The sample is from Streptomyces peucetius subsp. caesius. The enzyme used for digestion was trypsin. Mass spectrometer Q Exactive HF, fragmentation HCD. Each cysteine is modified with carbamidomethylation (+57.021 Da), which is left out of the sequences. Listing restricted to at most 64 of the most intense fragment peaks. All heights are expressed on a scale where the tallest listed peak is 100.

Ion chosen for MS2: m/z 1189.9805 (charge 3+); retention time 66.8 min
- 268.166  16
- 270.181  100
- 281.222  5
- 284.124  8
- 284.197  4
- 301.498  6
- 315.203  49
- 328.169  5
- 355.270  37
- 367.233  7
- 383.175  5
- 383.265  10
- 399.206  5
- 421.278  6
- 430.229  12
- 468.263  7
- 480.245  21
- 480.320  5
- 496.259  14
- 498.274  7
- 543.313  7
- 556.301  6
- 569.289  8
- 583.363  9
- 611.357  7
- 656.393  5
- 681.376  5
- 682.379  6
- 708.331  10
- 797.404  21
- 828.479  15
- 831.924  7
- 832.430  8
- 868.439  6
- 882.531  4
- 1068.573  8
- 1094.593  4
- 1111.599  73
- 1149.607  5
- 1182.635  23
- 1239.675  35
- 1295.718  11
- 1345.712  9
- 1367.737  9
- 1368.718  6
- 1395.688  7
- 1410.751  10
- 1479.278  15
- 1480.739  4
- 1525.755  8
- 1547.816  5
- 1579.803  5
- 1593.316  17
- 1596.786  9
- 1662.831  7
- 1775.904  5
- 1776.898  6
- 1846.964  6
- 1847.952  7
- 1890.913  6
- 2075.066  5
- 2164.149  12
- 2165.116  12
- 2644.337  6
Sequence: VLGLPMPGLPDPGRPYVLVADDLAPADTALLDPAK
Confidence: 99%
Formula: C163H263N39O48S; Monoisotopic mass: 3566.9058 Da; Intensity explained: 71%; Bond coverage: 17 of 34; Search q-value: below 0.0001; From protein: Phosphoenolpyruvate-protein phosphotransferase (ptsP, A0ABY6I060); Species: Streptomyces peucetius; Stretches of unproven order: V1-G3, P7-L9, P10-D11, P12-V19, P25-D27, T28-A29, P33-K35
Fragment assignments: 315.203: y3 | 430.229: y4 | 543.313: y5 | 656.393: y6 | 828.479: y8 | 1111.599: y11 | 556.301: y11++ | 1182.635: y12 | 1295.718: y13 | 1410.751: y14 | 1525.755: y15 | 1596.786: y16 | 1239.675: y24++ | 1345.712: y26++ | 1479.278: y29++ | 1593.316: y31++ | 270.181: b3 | 383.265: b4 | 480.320: b5 | 611.357: b6 | 1579.803: y16-NH3 | 355.270: a4 | 583.363: a6 | 268.166: GLP internal | 284.124: PAD internal | 284.197: LGL internal | 383.175: PMPG internal | 399.206: GLPM internal | 480.245: PGLPD internal | 496.259: PMPGL internal | 569.289: PADTAL internal